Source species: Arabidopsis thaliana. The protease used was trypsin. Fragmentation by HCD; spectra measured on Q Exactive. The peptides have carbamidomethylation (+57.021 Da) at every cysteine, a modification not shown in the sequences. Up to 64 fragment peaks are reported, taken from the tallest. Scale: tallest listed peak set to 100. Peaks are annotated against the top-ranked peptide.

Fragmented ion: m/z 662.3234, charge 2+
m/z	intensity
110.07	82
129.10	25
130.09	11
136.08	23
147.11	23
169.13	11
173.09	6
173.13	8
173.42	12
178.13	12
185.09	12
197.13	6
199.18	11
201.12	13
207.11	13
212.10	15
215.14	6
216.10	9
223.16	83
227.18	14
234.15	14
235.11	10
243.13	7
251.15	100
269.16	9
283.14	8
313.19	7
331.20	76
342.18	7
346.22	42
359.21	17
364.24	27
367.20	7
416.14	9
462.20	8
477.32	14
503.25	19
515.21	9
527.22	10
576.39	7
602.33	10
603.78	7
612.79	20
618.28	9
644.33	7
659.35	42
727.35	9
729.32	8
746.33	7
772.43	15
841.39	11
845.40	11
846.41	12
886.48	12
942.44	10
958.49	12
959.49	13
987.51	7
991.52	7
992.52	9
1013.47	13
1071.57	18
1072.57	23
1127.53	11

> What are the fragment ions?
y1 +K	147.11
y3 +GY	367.20
y4 +C	527.22
y6 +SL	727.35
y7 +N	841.39
y8 +T	942.44
y9 +A	1013.47
y11++ +PN	612.79
b2 +VP	197.13
y1-H2O	129.10
y1-NH3	130.09
y11-H2O++	603.78
a2	169.13
imm. Y	136.08

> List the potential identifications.
VPNATNSLCGYK (prob. 0.99)

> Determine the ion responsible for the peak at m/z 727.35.
You are looking at y6 at m/z 727.35, which corresponds to the last 6 residues (SLCGYK), charge 1+.

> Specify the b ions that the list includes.
b2.